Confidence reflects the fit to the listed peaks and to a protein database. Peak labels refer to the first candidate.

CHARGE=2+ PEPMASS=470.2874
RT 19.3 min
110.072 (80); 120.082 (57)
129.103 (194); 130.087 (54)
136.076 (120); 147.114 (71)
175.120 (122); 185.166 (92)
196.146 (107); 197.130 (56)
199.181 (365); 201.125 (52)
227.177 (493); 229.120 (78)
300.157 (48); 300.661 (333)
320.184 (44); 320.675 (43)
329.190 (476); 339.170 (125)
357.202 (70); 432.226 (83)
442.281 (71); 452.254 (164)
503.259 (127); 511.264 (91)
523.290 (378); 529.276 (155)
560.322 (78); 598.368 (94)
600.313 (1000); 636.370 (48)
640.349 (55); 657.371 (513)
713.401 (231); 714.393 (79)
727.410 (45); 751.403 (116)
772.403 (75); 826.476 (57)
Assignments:
mz,ion
175.12,y1
432.23,y4
503.26,y5
600.31,y6
300.66,y6++
713.40,y7
357.20,y7++
826.48,y8
227.18,b2
199.18,a2
Best candidate: LLLPAAGER
Conf.: 99%
Lower-ranked matches: nothing close
Modified residues: none; Elemental formula: C42H74N12O12; Explained intensity: 44%; From protein: CO dehydrogenase flavoprotein-like, FAD-binding, subdomain 2 (DEACI_0106, A0A8S0VVH4); Taxon: Acididesulfobacillus acetoxydans; Measured neutral mass: 938.560 Da; Order not fixed by the main ion series: A6-E8

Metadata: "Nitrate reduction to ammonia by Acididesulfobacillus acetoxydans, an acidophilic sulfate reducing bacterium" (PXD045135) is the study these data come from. The sample material stems from Acididesulfobacillus acetoxydans. Recorded for this sample: strain: DSM 29876; material: cells; medium: anoxic basal medium with glycerol and yeast extract; time: mid-exponential phase; treatment: nitrate as electron acceptor (20 mM nitrate). The enzyme used for digestion was trypsin. MS2 spectra: HCD, acquired on Orbitrap Exploris 480.